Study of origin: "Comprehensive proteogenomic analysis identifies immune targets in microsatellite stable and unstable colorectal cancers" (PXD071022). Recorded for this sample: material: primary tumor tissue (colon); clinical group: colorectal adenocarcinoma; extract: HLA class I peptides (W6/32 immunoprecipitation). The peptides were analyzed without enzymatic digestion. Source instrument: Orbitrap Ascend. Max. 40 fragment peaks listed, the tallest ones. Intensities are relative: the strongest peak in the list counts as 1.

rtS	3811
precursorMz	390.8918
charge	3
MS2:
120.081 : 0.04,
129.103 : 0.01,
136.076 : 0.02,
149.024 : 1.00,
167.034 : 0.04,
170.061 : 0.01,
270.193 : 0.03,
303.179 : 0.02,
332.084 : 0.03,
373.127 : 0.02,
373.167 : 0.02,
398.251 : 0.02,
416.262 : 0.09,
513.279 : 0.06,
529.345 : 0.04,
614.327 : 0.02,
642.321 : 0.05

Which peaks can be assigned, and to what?
m/z 270.19: b2
m/z 398.25: b3
m/z 416.26: y3
m/z 513.28: b4
m/z 529.35: y4
m/z 614.33: a5
m/z 642.32: b5

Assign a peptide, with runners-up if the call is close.
1. RLQDEIQRL	very high

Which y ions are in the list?
y3 and y4.

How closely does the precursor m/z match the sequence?
Theory gives m/z 390.8912; the error is then +1.6 ppm.

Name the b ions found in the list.
b2, b3, b4 and b5.

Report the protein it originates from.
Cingulin (CGN, Q9P2M7), residues 910 to 918.